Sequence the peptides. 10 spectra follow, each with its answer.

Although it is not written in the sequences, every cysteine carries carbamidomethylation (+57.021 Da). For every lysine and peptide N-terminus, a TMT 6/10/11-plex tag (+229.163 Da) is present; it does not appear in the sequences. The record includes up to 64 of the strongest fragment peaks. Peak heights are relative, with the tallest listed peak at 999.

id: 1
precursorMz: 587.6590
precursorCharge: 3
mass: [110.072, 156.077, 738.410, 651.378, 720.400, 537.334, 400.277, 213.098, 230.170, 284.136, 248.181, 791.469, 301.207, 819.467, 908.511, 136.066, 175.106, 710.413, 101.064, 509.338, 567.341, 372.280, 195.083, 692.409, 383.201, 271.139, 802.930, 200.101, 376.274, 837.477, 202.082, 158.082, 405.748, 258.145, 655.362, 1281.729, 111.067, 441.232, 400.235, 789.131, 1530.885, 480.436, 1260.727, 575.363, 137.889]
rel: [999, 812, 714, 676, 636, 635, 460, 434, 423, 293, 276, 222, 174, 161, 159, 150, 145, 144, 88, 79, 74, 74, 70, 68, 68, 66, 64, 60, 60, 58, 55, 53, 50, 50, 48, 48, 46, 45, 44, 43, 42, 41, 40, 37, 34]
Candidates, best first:
  AVHNSVAAQLTGVAGH [99%]
Protein: Zinc finger CCHC domain-containing protein 3 (ZCCHC3, Q9NUD5)
Identified fragments: 156.08 (y(1)); 213.10 (y(2)); 284.14 (y(3)); 383.20 (y(4)); 271.14 (y(6)^2); 301.21 (b(1)); 400.28 (b(2)); 537.33 (b(3)); 651.38 (b(4)); 738.41 (b(5)); 837.48 (b(6)); 908.51 (b(7)); 720.40 (b(5)-H2O); 819.47 (b(6)-H2O); 372.28 (a(2)); 509.34 (a(3)); 710.41 (a(5)); 200.10 (internal AQ); 202.08 (internal NS); 258.15 (internal SVA); 110.07 (imm(H)); 230.17 (tag ion)

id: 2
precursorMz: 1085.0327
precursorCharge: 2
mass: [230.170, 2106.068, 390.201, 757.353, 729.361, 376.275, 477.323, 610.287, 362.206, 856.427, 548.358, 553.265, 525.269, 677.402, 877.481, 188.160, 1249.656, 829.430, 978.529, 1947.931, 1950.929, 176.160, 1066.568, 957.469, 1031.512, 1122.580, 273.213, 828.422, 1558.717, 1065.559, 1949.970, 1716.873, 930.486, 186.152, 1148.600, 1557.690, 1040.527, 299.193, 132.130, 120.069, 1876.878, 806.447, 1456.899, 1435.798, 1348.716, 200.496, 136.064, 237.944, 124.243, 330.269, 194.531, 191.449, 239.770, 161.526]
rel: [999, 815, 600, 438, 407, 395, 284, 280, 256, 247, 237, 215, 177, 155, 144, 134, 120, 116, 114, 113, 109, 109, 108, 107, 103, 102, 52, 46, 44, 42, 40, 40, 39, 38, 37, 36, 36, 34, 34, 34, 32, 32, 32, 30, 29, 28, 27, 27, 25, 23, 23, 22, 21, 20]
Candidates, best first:
  CYGFVTM[Oxidation]STAEEATK [99%]
Protein: Scaffold attachment factor B1 (SAFB, Q15424)
Identified fragments: 376.28 (y(1)); 477.32 (y(2)); 548.36 (y(3)); 677.40 (y(4)); 806.45 (y(5)); 877.48 (y(6)); 978.53 (y(7)); 1065.56 (y(8)); 390.20 (b(1)); 553.27 (b(2)); 610.29 (b(3)); 757.35 (b(4)); 856.43 (b(5)); 957.47 (b(6)); 1148.60 (y(9)-CH4SO); 1348.72 (y(11)-CH4SO); 362.21 (a(1)); 525.27 (a(2)); 729.36 (a(4)); 828.42 (a(5)); 230.17 (tag ion)

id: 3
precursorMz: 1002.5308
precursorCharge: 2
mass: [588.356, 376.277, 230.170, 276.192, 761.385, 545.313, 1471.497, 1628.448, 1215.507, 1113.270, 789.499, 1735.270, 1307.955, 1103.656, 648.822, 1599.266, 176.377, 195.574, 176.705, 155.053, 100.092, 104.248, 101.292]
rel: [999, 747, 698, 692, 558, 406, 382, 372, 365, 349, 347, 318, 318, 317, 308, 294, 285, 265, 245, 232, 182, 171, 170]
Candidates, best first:
  SLDSELEIANDPDK [90%]
Protein: Dystonin (DST, Q03001)
Identified fragments: 376.28 (y(1)); 588.36 (y(3)); 545.31 (b(3)); 761.39 (b(5)); 230.17 (tag ion)

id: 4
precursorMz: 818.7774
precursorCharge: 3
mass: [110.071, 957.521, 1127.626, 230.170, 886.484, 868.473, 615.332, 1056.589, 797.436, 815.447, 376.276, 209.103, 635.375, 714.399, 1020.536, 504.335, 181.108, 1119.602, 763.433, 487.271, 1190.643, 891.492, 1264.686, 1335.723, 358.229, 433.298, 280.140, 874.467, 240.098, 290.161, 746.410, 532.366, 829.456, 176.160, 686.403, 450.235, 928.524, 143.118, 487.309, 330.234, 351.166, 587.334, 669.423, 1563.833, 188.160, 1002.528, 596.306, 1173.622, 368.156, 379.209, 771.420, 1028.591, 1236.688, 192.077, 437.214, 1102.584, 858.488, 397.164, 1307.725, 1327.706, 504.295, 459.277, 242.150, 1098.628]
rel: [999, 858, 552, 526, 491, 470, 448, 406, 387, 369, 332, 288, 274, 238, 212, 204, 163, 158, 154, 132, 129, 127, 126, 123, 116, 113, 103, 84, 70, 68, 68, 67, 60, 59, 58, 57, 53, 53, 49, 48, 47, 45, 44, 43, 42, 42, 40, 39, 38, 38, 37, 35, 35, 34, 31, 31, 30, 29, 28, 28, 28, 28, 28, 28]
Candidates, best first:
  QEQVTAAVAHAVEQQMQK [99%]
Protein: Calcium homeostasis endoplasmic reticulum protein (CHERP, Q8IWX8)
Identified fragments: 376.28 (y(1)); 504.34 (y(2)); 635.38 (y(3)); 763.43 (y(4)); 891.49 (y(5)); 1020.54 (y(6)); 1119.60 (y(7)); 1190.64 (y(8)); 1327.71 (y(9)); 358.23 (b(1)); 487.27 (b(2)); 615.33 (b(3)); 714.40 (b(4)); 815.45 (b(5)); 886.48 (b(6)); 957.52 (b(7)); 1056.59 (b(8)); 1127.63 (b(9)); 1264.69 (b(10)); 1335.72 (b(11)); 1563.83 (b(13)); 487.31 (y(2)-NH3); 746.41 (y(4)-NH3); 874.47 (y(5)-NH3); 1002.53 (y(6)-H2O); 1102.58 (y(7)-NH3); 1173.62 (y(8)-NH3); 797.44 (b(5)-H2O); 868.47 (b(6)-H2O); 330.23 (a(1)); 459.28 (a(2)); 587.33 (a(3)); 686.40 (a(4)); 858.49 (a(6)); 1028.59 (a(8)); 1236.69 (a(10)); 1307.73 (a(11)); 181.11 (internal AH-CO); 209.10 (internal AH); 242.15 (internal AAV); 280.14 (internal AHA); 379.21 (internal AVAH); 437.21 (internal HAVE); 110.07 (imm(H)); 230.17 (tag ion)

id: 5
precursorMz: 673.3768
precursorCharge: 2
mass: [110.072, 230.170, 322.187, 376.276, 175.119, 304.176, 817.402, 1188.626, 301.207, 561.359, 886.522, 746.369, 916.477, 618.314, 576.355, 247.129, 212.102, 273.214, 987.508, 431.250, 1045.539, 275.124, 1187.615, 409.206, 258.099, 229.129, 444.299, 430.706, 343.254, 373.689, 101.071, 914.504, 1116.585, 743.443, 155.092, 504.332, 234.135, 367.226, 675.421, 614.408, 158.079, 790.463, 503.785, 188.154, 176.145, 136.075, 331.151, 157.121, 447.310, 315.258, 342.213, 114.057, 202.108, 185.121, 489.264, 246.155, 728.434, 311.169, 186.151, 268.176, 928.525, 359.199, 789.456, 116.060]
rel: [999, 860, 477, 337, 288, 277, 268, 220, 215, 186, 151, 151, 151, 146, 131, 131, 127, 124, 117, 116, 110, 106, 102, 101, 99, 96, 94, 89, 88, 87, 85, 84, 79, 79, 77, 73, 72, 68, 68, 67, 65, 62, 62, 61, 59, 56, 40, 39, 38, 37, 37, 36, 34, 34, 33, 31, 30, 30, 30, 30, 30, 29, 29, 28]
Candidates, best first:
  AMGEQAVALAR [99%]
Protein: Propionyl-CoA carboxylase alpha chain, mitochondrial (PCCA, P05165)
Identified fragments: 175.12 (y(1)); 246.16 (y(2)); 728.43 (y(7)); 914.50 (y(9)); 1045.54 (y(10)); 301.21 (b(1)); 489.26 (b(3)); 618.31 (b(4)); 746.37 (b(5)); 817.40 (b(6)); 916.48 (b(7)); 987.51 (b(8)); 229.13 (y(2)-NH3); 342.21 (y(3)-NH3); 273.21 (a(1)); 101.07 (imm(Q)); 230.17 (tag ion)

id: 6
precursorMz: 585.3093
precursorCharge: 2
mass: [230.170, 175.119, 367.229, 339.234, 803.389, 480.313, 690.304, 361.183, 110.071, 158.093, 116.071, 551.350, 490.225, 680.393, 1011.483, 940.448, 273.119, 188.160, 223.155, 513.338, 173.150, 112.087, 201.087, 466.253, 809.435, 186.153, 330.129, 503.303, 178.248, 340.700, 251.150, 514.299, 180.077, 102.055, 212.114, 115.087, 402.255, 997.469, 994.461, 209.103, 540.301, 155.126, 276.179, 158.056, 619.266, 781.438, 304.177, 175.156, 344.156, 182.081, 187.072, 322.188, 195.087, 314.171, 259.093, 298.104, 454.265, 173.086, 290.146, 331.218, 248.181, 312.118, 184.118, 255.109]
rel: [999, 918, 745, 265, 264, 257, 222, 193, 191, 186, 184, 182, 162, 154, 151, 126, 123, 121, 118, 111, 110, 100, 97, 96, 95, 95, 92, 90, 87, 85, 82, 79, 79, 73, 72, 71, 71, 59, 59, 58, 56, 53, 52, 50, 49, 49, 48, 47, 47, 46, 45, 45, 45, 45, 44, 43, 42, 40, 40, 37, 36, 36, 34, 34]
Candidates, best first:
  HIAEEADR [99%]
Identified fragments: 175.12 (y(1)); 290.15 (y(2)); 361.18 (y(3)); 490.23 (y(4)); 619.27 (y(5)); 690.30 (y(6)); 803.39 (y(7)); 367.23 (b(1)); 480.31 (b(2)); 551.35 (b(3)); 680.39 (b(4)); 340.70 (b(4)^2); 809.44 (b(5)); 158.09 (y(1)-NH3); 273.12 (y(2)-NH3); 344.16 (y(3)-NH3); 339.23 (a(1)); 781.44 (a(5)); 187.07 (internal AD); 201.09 (internal AE); 259.09 (internal EE); 312.12 (internal AEE-H2O); 314.17 (internal IAE); 330.13 (internal AEE); 102.06 (imm(E)); 110.07 (imm(H)); 112.09 (imm(R-NH3)); 230.17 (tag ion)

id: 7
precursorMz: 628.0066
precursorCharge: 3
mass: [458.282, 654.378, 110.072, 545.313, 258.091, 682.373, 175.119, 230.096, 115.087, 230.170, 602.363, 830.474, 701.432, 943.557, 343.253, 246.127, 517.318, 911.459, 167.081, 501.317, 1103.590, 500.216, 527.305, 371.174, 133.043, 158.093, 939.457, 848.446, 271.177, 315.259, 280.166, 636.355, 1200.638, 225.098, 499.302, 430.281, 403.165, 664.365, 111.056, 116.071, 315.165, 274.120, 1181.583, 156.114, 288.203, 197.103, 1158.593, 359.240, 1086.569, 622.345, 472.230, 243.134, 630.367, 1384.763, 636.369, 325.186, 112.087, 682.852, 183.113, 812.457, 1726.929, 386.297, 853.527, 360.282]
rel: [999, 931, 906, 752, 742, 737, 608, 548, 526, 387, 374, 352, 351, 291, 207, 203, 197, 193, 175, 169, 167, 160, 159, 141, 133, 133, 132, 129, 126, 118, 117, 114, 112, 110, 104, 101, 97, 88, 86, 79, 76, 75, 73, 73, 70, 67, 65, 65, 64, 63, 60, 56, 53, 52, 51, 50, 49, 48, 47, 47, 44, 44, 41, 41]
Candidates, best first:
  LDSHPCLEVTAAALR [99%]
Protein: Aminopeptidase B (RNPEP, Q9H4A4)
Identified fragments: 175.12 (y(1)); 288.20 (y(2)); 359.24 (y(3)); 430.28 (y(4)); 501.32 (y(5)); 602.36 (y(6)); 701.43 (y(7)); 830.47 (y(8)); 943.56 (y(9)); 1103.59 (y(10)); 1200.64 (y(11)); 343.25 (b(1)); 458.28 (b(2)); 545.31 (b(3)); 682.37 (b(4)); 939.46 (b(6)); 1181.58 (b(8)); 158.09 (y(1)-NH3); 271.18 (y(2)-NH3); 812.46 (y(8)-H2O); 1086.57 (y(10)-NH3); 527.31 (b(3)-H2O); 664.37 (b(4)-H2O); 315.26 (a(1)); 517.32 (a(3)); 654.38 (a(4)); 911.46 (a(6)); 197.10 (internal SH-CO); 225.10 (internal SH); 230.10 (internal PC-CO); 243.13 (internal LE); 246.13 (internal CL-CO); 258.09 (internal PC); 274.12 (internal CL); 315.17 (internal TAAA); 371.17 (internal PCL); 403.17 (internal CLE); 500.22 (internal PCLE); 110.07 (imm(H)); 112.09 (imm(R-NH3)); 133.04 (imm(C(cam))); 230.17 (tag ion)

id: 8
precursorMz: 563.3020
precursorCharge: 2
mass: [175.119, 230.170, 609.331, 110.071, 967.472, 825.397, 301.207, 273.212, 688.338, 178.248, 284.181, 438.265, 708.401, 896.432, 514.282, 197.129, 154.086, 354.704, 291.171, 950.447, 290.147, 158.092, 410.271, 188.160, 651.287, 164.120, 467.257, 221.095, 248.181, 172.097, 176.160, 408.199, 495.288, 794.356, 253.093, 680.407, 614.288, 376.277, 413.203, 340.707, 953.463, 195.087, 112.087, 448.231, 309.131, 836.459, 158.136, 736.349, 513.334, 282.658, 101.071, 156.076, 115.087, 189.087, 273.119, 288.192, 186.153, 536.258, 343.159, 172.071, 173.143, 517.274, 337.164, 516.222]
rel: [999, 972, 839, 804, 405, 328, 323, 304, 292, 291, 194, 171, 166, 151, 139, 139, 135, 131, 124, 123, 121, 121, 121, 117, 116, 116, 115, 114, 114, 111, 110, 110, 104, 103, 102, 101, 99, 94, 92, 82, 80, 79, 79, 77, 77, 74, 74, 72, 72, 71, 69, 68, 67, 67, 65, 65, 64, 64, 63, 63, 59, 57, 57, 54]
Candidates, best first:
  AHGNVQDR [99%]
Protein: DNA damage-binding protein 1 (DDB1, Q16531)
Identified fragments: 175.12 (y(1)); 290.15 (y(2)); 517.27 (y(4)); 688.34 (y(6)); 825.40 (y(7)); 413.20 (y(7)^2); 301.21 (b(1)); 438.27 (b(2)); 495.29 (b(3)); 609.33 (b(4)); 708.40 (b(5)); 354.70 (b(5)^2); 836.46 (b(6)); 158.09 (y(1)-NH3); 273.12 (y(2)-NH3); 614.29 (y(5)-NH3); 273.21 (a(1)); 410.27 (a(2)); 680.41 (a(5)); 172.07 (internal GN); 195.09 (internal HG); 309.13 (internal HGN); 343.16 (internal VQD); 408.20 (internal HGNV); 101.07 (imm(Q)); 110.07 (imm(H)); 112.09 (imm(R-NH3)); 230.17 (tag ion)

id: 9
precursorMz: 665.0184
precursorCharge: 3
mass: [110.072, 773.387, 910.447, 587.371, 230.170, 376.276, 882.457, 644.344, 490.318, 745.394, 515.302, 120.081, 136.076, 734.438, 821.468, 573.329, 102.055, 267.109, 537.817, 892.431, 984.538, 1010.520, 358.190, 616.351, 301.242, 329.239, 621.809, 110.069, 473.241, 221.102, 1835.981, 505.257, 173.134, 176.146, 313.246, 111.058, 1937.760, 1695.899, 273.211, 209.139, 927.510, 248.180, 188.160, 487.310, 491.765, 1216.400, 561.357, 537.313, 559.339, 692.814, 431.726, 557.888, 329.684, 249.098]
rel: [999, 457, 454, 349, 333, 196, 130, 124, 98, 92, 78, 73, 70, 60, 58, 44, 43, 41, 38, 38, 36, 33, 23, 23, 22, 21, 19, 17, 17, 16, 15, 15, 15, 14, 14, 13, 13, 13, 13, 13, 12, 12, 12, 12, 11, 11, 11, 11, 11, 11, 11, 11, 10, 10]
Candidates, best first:
  VGEEEHVYSFPNK [99%]
Protein: Paxillin (PXN, P49023)
Identified fragments: 376.28 (y(1)); 490.32 (y(2)); 587.37 (y(3)); 734.44 (y(4)); 821.47 (y(5)); 984.54 (y(6)); 329.24 (b(1)); 515.30 (b(3)); 644.34 (b(4)); 773.39 (b(5)); 910.45 (b(6)); 505.26 (b(7)^2); 892.43 (b(6)-H2O); 301.24 (a(1)); 487.31 (a(3)); 616.35 (a(4)); 745.39 (a(5)); 882.46 (a(6)); 249.10 (internal EH-H2O); 267.11 (internal EH); 102.06 (imm(E)); 110.07 (imm(H)); 120.08 (imm(F)); 136.08 (imm(Y)); 230.17 (tag ion)

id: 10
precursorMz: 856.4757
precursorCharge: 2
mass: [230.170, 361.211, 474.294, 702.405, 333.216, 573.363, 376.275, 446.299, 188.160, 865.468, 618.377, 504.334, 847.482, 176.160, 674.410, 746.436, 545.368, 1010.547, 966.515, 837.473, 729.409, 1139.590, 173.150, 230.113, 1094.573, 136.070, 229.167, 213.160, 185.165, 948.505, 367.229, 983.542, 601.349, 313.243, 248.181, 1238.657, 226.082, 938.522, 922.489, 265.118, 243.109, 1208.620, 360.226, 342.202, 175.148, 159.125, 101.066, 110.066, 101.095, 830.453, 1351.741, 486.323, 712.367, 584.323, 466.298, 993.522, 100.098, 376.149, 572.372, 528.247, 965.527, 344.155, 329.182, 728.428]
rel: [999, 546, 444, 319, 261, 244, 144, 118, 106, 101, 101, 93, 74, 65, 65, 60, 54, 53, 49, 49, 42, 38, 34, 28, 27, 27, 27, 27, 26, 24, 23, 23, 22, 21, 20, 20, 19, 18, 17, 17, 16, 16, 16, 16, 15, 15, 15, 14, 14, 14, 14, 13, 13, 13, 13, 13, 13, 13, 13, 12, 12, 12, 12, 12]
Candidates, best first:
  MLVEYTQNQK [99%]
Protein: Regulation of nuclear pre-mRNA domain-containing protein 1B (RPRD1B, Q9NQG5)
Identified fragments: 376.28 (y(1)); 504.33 (y(2)); 618.38 (y(3)); 746.44 (y(4)); 847.48 (y(5)); 1010.55 (y(6)); 1139.59 (y(7)); 1238.66 (y(8)); 1351.74 (y(9)); 361.21 (b(1)); 474.29 (b(2)); 573.36 (b(3)); 702.41 (b(4)); 865.47 (b(5)); 966.52 (b(6)); 1094.57 (b(7)); 1208.62 (b(8)); 486.32 (y(2)-H2O); 601.35 (y(3)-NH3); 728.43 (y(4)-H2O); 729.41 (y(4)-NH3); 830.45 (y(5)-NH3); 993.52 (y(6)-NH3); 948.51 (b(6)-H2O); 333.22 (a(1)); 446.30 (a(2)); 545.37 (a(3)); 674.41 (a(4)); 837.47 (a(5)); 938.52 (a(6)); 185.17 (internal LV-CO); 213.16 (internal LV); 230.11 (internal TQ); 243.11 (internal QN); 265.12 (internal YT); 342.20 (internal LVE); 344.16 (internal TQN); 230.17 (tag ion)

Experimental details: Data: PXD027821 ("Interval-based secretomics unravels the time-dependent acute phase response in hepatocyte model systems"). Origin (species): Homo sapiens. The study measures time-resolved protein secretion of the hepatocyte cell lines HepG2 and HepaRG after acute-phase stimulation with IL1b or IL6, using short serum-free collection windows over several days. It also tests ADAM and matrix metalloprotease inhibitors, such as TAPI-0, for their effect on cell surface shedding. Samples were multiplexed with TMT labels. Secretomes dried, processed by SP3, digested with trypsin/LysC, TMT-labelled, pooled, high-pH reversed-phase fractionated into 8 fractions; nanoLC C18 50 cm, DDA on Q Exactive Plus or Orbitrap Fusion Lumos. Cleaved with trypsin.